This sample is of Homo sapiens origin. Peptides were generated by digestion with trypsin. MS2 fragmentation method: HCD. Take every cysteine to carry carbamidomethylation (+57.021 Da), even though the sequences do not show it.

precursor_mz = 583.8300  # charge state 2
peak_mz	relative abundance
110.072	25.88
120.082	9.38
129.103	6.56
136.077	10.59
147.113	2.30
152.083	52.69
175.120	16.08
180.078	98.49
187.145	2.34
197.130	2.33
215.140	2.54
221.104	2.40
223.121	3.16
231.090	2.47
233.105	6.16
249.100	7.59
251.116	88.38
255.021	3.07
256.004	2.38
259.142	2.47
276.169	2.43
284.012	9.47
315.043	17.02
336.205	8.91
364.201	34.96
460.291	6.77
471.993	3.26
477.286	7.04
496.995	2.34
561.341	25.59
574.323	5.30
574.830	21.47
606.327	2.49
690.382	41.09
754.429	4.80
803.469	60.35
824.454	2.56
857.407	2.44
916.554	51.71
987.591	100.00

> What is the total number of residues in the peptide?
The peptide has 10 residues.

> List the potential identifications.
[Acetyl]-HALLETALTR
How sure: fairly high, 90%

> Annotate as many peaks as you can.
987.591 y9, 180.078 b1, 251.116 b2, 803.469 y7, 152.083 a1, 916.554 y8, 690.382 y6, 364.201 b3, 110.072 Imm-H, 561.341 y5, 574.830 p-H2O^2, 175.120 y1, 336.205 a3, 477.286 b4, 460.291 y4, 233.105 b2-H2O, 223.121 a2, 215.140 internal LT, 606.327 b5, 259.142 y2-NH3, 276.169 y2, 187.145 internal LT-CO, 197.130 internal LT-H2O

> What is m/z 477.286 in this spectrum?
Ion b4 is the peak at m/z 477.286: the first 4 residues (HALL), charge 1+.

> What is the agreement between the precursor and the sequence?
The deviation from the calculated m/z of 583.8300 is -0.1 ppm.